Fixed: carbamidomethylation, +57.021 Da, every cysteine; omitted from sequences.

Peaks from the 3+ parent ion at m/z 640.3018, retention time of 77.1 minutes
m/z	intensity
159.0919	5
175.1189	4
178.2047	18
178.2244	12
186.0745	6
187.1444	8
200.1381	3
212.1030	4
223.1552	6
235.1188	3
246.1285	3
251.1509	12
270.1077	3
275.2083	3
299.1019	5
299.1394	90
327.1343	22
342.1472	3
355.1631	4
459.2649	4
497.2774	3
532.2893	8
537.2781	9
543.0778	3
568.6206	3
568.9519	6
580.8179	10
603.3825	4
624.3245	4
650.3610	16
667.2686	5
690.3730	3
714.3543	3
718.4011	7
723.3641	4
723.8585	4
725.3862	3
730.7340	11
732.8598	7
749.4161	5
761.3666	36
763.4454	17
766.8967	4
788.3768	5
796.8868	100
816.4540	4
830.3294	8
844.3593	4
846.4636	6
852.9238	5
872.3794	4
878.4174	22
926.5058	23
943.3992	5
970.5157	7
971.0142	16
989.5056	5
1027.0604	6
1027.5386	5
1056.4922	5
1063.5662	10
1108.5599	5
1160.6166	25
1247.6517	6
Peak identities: 537.2781 -> y(4) | 650.3610 -> y(5) +L | 763.4454 -> y(6) +I | 926.5058 -> y(7) +Y | 1063.5662 -> y(8) +H | 532.2893 -> y(8)^2+ | 1160.6166 -> y(9) +P | 580.8179 -> y(9)^2+ | 1247.6517 -> y(10) +S | 624.3245 -> y(10)^2+ | 732.8598 -> y(12)^2+ +GC | 761.3666 -> y(13)^2+ +G | 796.8868 -> y(14)^2+ +A | 878.4174 -> y(15)^2+ +Y | 327.1343 -> b(2) +YY | 723.8585 -> y(12)-H2O^2+ | 788.3768 -> y(14)-NH3^2+ | 299.1394 -> a(2) | 235.1188 -> int PH
Possible identities:
1) YYAGGCSPHYILNTRF [99%]
Calculated monoisotopic mass: 1917.8832 Da
Cleavages seen: 11 of 15
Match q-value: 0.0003
Cleavage: one end was not made by the enzyme
Stretches of unproven order: G5-C6, N13-F16

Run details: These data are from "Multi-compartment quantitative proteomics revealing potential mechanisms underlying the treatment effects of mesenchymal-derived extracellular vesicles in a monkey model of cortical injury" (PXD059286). Sample from Macaca mulatta. Conditions of this sample: material: depleted plasma; health: cortical injury of primary motor cortex; time: 14 days after injury (before second infusion). The protease used was trypsin. Mass spectrometer Orbitrap Fusion Lumos, fragmentation HCD.